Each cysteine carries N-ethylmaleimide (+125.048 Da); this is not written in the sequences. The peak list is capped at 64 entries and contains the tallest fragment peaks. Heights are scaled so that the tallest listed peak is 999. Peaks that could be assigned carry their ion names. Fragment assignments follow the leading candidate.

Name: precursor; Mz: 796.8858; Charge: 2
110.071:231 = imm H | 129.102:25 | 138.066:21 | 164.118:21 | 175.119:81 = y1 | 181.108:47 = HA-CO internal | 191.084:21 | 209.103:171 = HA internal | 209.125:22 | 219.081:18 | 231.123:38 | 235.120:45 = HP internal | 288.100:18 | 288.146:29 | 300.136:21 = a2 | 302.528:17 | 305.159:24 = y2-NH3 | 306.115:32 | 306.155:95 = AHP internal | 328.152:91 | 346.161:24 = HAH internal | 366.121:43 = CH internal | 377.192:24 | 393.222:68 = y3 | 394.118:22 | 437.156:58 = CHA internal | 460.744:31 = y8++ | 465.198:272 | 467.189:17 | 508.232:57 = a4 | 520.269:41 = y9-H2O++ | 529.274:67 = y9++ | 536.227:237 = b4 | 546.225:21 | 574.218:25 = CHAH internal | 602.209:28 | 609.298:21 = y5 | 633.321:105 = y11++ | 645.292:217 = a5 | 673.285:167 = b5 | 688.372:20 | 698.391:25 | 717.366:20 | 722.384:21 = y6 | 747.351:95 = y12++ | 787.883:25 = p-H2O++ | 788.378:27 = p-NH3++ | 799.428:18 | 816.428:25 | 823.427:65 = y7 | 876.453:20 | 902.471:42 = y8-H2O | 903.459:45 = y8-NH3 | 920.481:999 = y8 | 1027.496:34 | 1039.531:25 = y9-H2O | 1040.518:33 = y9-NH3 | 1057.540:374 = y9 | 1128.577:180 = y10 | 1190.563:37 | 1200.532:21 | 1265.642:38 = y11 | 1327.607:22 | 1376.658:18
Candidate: VCHAHPTLSEAFR
P(correct): 0.99
Next best: none
PTMs: only the fixed ones
Calculated mass: 1591.7565 Da
Mass error: +0.3 ppm
Source protein: Dihydrolipoyl dehydrogenase, mitochondrial (Dld, Q6P6R2)
Species: Rattus norvegicus
Measured neutral mass: 1591.757 Da
Likely interfering peptide: SMSVYCTPNKPSR [z=2] - b2 = 219.081 | y6 = 698.391 | y8 = 1027.496 | y9 = 1190.563 | y11 = 1376.658

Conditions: Sample: Rattus norvegicus. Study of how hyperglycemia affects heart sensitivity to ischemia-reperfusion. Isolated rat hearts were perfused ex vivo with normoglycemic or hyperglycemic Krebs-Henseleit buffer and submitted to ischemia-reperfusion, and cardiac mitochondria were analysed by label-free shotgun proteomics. Experimental condition: material: cardiac mitochondria; treatment: ex vivo ischemia-reperfusion; medium: hyperglycemic Krebs-Henseleit buffer. Cleavage enzyme: trypsin. Recorded on Q Exactive HF.